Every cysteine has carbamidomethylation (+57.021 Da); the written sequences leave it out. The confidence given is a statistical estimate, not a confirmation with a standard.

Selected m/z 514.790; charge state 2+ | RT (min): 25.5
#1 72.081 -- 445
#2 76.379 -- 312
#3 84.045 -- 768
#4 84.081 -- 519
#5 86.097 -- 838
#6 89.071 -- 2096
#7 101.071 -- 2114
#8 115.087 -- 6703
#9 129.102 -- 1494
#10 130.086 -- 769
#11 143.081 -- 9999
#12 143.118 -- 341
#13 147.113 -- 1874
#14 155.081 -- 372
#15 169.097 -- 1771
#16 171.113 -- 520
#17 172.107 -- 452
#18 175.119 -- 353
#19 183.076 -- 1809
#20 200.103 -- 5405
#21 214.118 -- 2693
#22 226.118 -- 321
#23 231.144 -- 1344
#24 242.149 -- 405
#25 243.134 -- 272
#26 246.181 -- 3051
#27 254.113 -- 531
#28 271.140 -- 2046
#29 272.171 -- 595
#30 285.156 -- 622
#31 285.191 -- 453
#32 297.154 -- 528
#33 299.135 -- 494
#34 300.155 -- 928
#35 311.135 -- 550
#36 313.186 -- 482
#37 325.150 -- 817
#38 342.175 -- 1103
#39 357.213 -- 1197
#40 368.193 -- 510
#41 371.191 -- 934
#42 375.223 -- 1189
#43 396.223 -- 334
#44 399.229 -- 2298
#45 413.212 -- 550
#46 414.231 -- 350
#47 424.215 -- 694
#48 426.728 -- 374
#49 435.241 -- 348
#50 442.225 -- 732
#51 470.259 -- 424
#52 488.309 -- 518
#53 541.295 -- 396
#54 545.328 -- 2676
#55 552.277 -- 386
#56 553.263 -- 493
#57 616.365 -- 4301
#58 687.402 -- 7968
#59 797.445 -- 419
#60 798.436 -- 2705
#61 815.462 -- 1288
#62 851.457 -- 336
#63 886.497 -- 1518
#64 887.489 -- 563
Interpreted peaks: y1 = 147.113, y2 = 246.181, y3 = 375.223, y4 = 488.309, y5 = 545.328, y6 = 616.365, y7 = 687.402, y8 = 815.462, y9 = 886.497, b2 = 143.081, b3 = 214.118, b4 = 342.175, b5 = 413.212, y1-H2O = 129.102, y1-NH3 = 130.086, y3-H2O = 357.213, y8-H2O = 797.445, y8-NH3 = 798.436, y8-H2O(2+) = 399.229, y9-NH3(2+) = 435.241, b4-NH3 = 325.150, a2 = 115.087, internal GL-CO = 143.118, internal GL = 171.113, internal AQ-CO = 172.107, internal AQ = 200.103, internal AGL = 242.149, internal LE = 243.134, internal AAQ = 271.140, internal GLE = 300.155, internal AAGL = 313.186, internal AGLE = 371.191, imm(V) = 72.081, imm(E-H2O) = 84.045, imm(K-NH3) = 84.081, imm(L/I) = 86.097, imm(Q) = 101.071
Matches: {"AAAQAAGLEVK": 0.99}
Chemical formula: C44H77N13O15
Bonds covered: 9 of 10
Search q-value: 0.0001
Protein's organism: Moorella thermoacetica
Precursor neutral mass: 1027.565 Da

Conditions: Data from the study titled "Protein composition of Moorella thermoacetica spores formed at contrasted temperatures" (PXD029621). The sample was taken from Moorella thermoacetica ATCC 39073. Recorded for this sample: strain: ATCC 39073; material: spores; treatment: sporulation at 55 °C; medium: meat liver agar; extract: total spore protein extract. Proteins were subjected to digestion with trypsin. These are HCD spectra acquired on Exactive Plus.